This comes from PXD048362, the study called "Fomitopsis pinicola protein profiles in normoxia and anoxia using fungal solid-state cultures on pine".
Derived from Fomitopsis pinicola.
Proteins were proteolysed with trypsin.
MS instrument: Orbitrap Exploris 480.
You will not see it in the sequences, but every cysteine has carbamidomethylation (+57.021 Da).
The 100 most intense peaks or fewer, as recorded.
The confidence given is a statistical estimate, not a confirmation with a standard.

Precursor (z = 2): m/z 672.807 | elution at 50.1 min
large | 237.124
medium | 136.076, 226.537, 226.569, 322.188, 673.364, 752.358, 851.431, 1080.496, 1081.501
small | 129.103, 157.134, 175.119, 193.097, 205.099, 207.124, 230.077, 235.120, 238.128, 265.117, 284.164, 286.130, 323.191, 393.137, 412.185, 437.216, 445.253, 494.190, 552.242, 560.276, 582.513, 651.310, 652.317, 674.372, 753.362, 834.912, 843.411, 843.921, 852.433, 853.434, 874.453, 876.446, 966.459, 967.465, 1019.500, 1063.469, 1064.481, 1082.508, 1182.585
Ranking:
1) TYNDVTVN[Deamidated]DFR: 99%
Formula: C58H85N15O22 | Calculated mass: 1343.5994 Da | Intensity explained: 70% | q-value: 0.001 | Protein match: Linoleate diol synthase (FOMPIDRAFT_99109, S8FQU7) | Position in protein: 393-403 | Observed mass: 1343.599 Da | Residues whose order the peaks leave open: T1-Y2
Labelled peaks: 175.119 y1 | 322.188 y2 | 437.216 y3 | 552.242 y4 | 651.310 y5 | 752.358 y6 | 851.431 y7 | 966.459 y8 | 1080.496 y9 | 265.117 b2 | 494.190 b4 | 1063.469 y9-NH3 | 237.124 a2 | 230.077 internal-ND | 136.076 immonium Y | 238.128 a2 isotope | 323.191 y2 isotope | 652.317 y5 isotope | 753.362 y6 isotope | 852.433 y7 isotope | 853.434 y7 2nd isotope | 967.465 y8 isotope | 1064.481 y9-NH3 isotope | 1081.501 y9 isotope | 1082.508 y9 2nd isotope